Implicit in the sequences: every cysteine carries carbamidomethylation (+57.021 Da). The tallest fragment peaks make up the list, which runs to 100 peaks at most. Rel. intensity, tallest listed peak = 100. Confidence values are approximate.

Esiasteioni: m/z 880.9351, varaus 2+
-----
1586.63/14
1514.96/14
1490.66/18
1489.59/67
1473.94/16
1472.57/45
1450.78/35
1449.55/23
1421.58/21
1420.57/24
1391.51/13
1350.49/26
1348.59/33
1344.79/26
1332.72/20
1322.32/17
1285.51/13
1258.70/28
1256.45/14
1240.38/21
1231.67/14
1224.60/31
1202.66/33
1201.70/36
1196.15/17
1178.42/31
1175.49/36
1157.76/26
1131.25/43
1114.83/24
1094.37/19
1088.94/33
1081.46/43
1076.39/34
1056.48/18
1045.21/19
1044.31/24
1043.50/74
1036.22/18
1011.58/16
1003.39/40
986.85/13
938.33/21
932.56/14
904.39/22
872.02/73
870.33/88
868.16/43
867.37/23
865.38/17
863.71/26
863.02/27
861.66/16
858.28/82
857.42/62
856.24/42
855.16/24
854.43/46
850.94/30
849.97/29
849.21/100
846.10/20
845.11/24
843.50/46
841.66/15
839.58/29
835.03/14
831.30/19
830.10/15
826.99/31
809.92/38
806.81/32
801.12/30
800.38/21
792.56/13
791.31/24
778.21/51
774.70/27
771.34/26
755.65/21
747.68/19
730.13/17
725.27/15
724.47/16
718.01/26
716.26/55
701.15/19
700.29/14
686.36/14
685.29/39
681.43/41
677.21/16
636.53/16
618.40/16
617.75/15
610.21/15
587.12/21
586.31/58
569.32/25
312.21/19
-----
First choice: TPLTM(ox)ASWGDVTNVPR (confidence 99%)
Monoisotopic mass: 1759.8563 Da
Precursor mass error: -0.4 ppm
Bond coverage: 10 of 15
Taxon: Ceratopteris richardii
Observed mass: 1759.856 Da
Residues the ladder does not order: T1-L3, A6-S7, T12-V14
Identified fragments:
- 312.21: b3
- 586.31: y5
- 587.12: y5 13C
- 685.29: y6
- 686.36: y6 13C
- 700.29: b7-18
- 800.38: y7
- 857.42: y8
- 872.02: parent-18^2
- 904.39: b8
- 1043.50: y9
- 1044.31: y9 13C
- 1076.39: b10
- 1175.49: b11
- 1201.70: y11
- 1202.66: y11 13C
- 1348.59: y12
- 1449.55: y13
- 1489.59: b14
- 1490.66: b14 13C
- 1586.63: b15

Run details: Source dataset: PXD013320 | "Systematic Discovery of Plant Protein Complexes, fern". The sample material stems from Ceratopteris richardii. Proteolysis: trypsin. The data come from Orbitrap Fusion. MS2 resolution: low (0.5 m/z tolerance).